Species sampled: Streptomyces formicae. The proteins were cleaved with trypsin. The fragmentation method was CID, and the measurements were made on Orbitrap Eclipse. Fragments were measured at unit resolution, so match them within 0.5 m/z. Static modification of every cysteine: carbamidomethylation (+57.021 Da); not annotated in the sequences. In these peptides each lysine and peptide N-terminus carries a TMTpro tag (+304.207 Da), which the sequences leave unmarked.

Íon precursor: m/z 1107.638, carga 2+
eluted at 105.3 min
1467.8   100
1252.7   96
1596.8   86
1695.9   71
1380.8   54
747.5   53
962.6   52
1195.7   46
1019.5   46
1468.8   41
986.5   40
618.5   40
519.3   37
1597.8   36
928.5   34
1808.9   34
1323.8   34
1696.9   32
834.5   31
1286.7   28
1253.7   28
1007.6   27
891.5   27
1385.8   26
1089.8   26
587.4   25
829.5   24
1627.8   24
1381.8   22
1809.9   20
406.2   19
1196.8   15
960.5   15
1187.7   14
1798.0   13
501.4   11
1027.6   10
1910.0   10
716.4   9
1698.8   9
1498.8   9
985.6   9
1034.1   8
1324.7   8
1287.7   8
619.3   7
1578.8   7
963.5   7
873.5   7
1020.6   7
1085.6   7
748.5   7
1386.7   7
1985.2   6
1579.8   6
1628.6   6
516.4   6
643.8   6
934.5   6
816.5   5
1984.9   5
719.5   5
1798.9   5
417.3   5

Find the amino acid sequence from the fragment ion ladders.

Precursor at m/z 1107.638 and 2+, hence neutral mass 2213.261 Da.

y ladder as read from the C-terminus, with water plus a proton (19.018) as the base:
y(n) 417.3: +398.3 = residues left unassigned
y(n) 516.4: +99.1 = V
y(n) 587.4: +71.0 = A
y(n) 716.4: +129.0 = E
y(n) 829.5: +113.1 = L/I
y(n) 928.5: +99.0 = V
y(n) 1027.6: +99.1 = V
y(n) 1195.7: +168.1 = maybe A + P; order not shown
y(n) 1252.7: +57.0 = G
y(n) 1323.8: +71.1 = A
y(n) 1380.8: +57.0 = G
y(n) 1467.8: +87.0 = S
y(n) 1596.8: +129.0 = E
y(n) 1695.9: +99.1 = V
y(n) 1808.9: +113.0 = L/I
Difference between MH+ and the last y ion: 405.4 = T with the terminal +304.21

Beginning at a proton (1.007), read the b ions from the N-terminus:
b1 406.2: +405.2 = T with the terminal +304.21
b2 519.3: +113.1 = L/I
b3 618.5: +99.2 = V
b4 747.5: +129.0 = E
b5 834.5: +87.0 = S
b6 891.5: +57.0 = G
b7 962.6: +71.1 = A
b8 1019.5: +56.9 = G
b10 1187.7: +168.2 = maybe A + P; order not shown
b11 1286.7: +99.0 = V
b12 1385.8: +99.1 = V
b13 1498.8: +113.0 = L/I
b14 1627.8: +129.0 = E
b15 1698.8: +71.0 = A
b16 1798.0: +99.2 = V
Interval from the last b ion to the full peptide (MH+ less H2O): 398.3 = residues left unassigned

That gives TLVESGAG{168.2}VVLEAV{398.3}; these steps do not settle the rest. I and L are not distinguished.

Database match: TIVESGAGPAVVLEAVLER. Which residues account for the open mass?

PA weighs 168.090, for the gap of 168.2.
LER weighs 398.228, for the gap of 398.3.
Peptide mass: 2213.259 Da (calculated).

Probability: 0.99
Ion assignments: 1467.8 -> y15+ | 1252.7 -> y12+ | 1596.8 -> y16+ | 1695.9 -> y17+ | 1380.8 -> y14+ | 747.5 -> b4+ | 962.6 -> b7+ | 1195.7 -> y11+ | 1019.5 -> b8+ | 1468.8 -> y15+ isotope | 618.5 -> b3+ | 519.3 -> b2+ | 1597.8 -> y16+ isotope | 928.5 -> y8+ | 1808.9 -> y18+ | 1323.8 -> y13+ | 1696.9 -> y17+ isotope | 834.5 -> b5+ | 1286.7 -> b11+ | 1253.7 -> y12+ isotope | 891.5 -> b6+ | 1385.8 -> b12+ | 587.4 -> y5+ | 829.5 -> y7+ | 1627.8 -> b14+ | 1381.8 -> y14+ isotope | 1809.9 -> y18+ isotope | 406.2 -> b1+ | 1196.8 -> y11+ isotope | 1187.7 -> b10+ | 1798.0 -> b16+ | 501.4 -> b2-H2O+ | 1027.6 -> y9+ | 716.4 -> y6+ | 1698.8 -> b15+ | 1498.8 -> b13+ | 1324.7 -> y13+ isotope | 1287.7 -> b11+ isotope | 619.3 -> b3+ isotope | 1578.8 -> y16-H2O+ | 963.5 -> b7+ isotope | 873.5 -> b6-H2O+ | 1020.6 -> b8+ isotope | 748.5 -> b4+ isotope | 1386.7 -> b12+ isotope | 516.4 -> y4+ | 934.5 -> a7+ | 816.5 -> b5-H2O+ | 719.5 -> a4+ | 1798.9 -> b16+ isotope | 417.3 -> y3+